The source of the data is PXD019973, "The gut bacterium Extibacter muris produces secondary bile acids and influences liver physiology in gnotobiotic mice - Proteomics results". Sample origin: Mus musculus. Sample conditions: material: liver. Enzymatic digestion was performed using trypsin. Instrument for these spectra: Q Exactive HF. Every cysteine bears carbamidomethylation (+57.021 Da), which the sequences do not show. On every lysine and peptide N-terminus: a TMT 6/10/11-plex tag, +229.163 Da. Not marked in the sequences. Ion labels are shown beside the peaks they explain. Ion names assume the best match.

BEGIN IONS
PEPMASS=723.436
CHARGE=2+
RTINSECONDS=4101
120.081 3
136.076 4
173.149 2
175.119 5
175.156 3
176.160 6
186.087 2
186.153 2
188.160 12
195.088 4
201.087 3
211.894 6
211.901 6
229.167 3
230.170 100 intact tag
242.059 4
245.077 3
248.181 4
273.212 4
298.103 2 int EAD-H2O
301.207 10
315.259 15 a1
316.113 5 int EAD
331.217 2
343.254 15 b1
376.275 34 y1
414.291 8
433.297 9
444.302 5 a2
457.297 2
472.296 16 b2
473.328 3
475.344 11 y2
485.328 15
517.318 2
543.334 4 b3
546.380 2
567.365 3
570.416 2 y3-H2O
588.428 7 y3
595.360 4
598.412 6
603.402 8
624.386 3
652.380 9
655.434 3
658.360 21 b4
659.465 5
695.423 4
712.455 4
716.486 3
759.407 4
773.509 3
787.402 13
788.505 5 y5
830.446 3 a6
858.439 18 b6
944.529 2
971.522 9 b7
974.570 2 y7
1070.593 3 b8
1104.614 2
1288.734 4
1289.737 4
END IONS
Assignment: LEADAELVK
Reliability: likely, 65%
Next best: LEADALEVK, long shot, 10%
The order of two neighbouring residues is in doubt.
Probable co-eluting peptide: ALALGGTCTGEHGIGLGK/3 at m/z 724.07, with 414.291 b2 | 433.297 y2 | 485.328 b3 | 546.380 y3 | 598.412 b4 | 603.402 y4 | 655.434 b5 | 712.455 b6 | 716.486 y5 | 773.509 y6